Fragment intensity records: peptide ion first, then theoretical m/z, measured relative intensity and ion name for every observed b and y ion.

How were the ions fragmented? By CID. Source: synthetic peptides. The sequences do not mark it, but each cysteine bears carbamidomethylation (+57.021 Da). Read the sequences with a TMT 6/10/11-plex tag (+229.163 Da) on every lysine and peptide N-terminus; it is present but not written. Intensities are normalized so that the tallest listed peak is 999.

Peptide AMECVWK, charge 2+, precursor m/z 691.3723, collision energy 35
301.21	360 "b1"
376.28	500 "y1"
432.25	300 "b2"
561.29	629 "b3"
562.36	999 "y2"
661.42	290 "y3"
721.32	509 "b4"
820.39	619 "b5"
821.45	849 "y4"
950.50	380 "y5"
1006.47	579 "b6"
1081.54	470 "y6"

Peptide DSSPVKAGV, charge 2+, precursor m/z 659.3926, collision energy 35
345.20	679 "b1"
432.23	150 "b2"
443.78	70 "y7++"
487.30	10 "y8++"
519.26	400 "b3"
536.82	909 "b6++"
572.34	759 "b7++"
600.85	569 "b8++"
603.40	280 "y4"
616.31	20 "b4"
702.47	30 "y5"
715.38	200 "b5"
799.52	769 "y6"
886.56	230 "y7"
973.59	999 "y8"
1143.68	50 "b7"

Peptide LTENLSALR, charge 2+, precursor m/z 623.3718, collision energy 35
175.12	30 "y1"
288.20	40 "y2"
337.20	20 "y6++"
343.25	480 "b1"
359.24	80 "y3"
444.30	240 "b2"
446.27	130 "y4"
559.36	70 "y5"
573.34	440 "b3"
673.40	559 "y6"
687.39	330 "b4"
800.47	240 "b5"
802.44	270 "y7"
887.50	390 "b6"
903.49	999 "y8"
958.54	739 "b7"
1071.62	629 "b8"

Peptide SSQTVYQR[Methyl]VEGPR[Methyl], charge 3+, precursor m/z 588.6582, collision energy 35
172.11	10 "y3++"
189.13	50 "y1"
286.19	20 "y2"
317.20	50 "b1"
343.21	430 "y3"
371.22	20 "y6++"
404.23	30 "b2"
435.25	20 "y7++"
472.25	110 "y4"
516.78	20 "y8++"
532.29	90 "b3"
566.32	50 "y9++"
571.32	260 "y5"
597.33	100 "b8++"
616.84	60 "y10++"
633.34	230 "b4"
646.86	40 "b9++"
680.87	30 "y11++"
711.38	999 "b10++"
724.39	140 "y12++"
732.41	260 "b5"
739.89	240 "b11++"
741.44	80 "y6"
788.42	180 "b12++"
895.47	70 "b6"
1023.53	50 "b7"

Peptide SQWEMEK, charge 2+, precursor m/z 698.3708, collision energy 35
317.20	300 "b1"
376.28	729 "y1"
445.26	500 "b2"
505.32	350 "y2"
631.34	360 "b3"
636.36	999 "y3"
760.38	899 "b4"
765.40	639 "y4"
891.42	300 "b5"
951.48	759 "y5"
1020.47	679 "b6"
1079.54	270 "y6"

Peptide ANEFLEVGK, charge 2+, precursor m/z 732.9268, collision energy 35
301.21	140 "b1"
331.21	20 "y4++"
376.28	200 "y1"
387.75	40 "y5++"
415.25	160 "b2"
433.30	709 "y2"
532.37	759 "y3"
544.29	599 "b3"
661.41	500 "y4"
691.36	500 "b4"
774.49	410 "y5"
804.45	460 "b5"
921.56	629 "y6"
933.49	999 "b6"
1032.56	599 "b7"
1050.60	160 "y7"
1089.58	200 "b8"
1164.65	340 "y8"

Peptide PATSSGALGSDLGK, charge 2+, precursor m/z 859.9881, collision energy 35
376.28	180 "y1"
398.26	190 "b2"
433.30	200 "y2"
499.31	270 "b3"
546.38	999 "y3"
586.34	140 "b4"
610.84	210 "y11++"
661.41	110 "y4"
673.37	140 "b5"
730.39	210 "b6"
748.44	130 "y5"
801.43	460 "b7"
805.46	519 "y6"
914.51	350 "b8"
918.55	290 "y7"
971.54	140 "b9"
989.58	130 "y8"
1046.60	270 "y9"
1058.57	90 "b10"
1133.64	230 "y10"
1173.59	949 "b11"
1220.67	370 "y11"
1286.68	140 "b12"
1321.72	210 "y12"
1343.70	110 "b13"
1392.75	60 "y13"